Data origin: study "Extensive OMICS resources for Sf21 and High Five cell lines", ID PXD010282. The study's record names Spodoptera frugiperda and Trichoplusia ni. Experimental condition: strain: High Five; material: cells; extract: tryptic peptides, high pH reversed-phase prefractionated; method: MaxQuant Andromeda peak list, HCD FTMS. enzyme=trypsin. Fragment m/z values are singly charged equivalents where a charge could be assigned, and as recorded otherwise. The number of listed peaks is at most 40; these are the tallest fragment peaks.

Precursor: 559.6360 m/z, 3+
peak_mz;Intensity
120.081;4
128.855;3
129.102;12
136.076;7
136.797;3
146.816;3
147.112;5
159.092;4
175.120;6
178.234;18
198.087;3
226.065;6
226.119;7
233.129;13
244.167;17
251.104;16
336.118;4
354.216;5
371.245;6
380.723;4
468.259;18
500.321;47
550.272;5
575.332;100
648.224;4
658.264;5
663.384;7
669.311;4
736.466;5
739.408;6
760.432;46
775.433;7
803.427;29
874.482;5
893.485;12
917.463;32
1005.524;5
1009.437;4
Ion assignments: 575.33 b5, 500.32 y4, 760.43 y6, 917.46 b8, 803.43 b7, 129.10 y1-18, 136.08 imm Y, 775.43 a7, 226.12 internal-PQ, 663.38 y5, 371.25 b3, 874.48 y7, 147.11 y1, 1005.52 y8, 354.22 b3-17, 380.72 y6(2+), 120.08 imm F
Top hit: RTLFGPMNPYPQKK, confident
Mods: none; Precursor mass error: -0.4 ppm; Explained intensity: 67%; Bond coverage: 8 of 13; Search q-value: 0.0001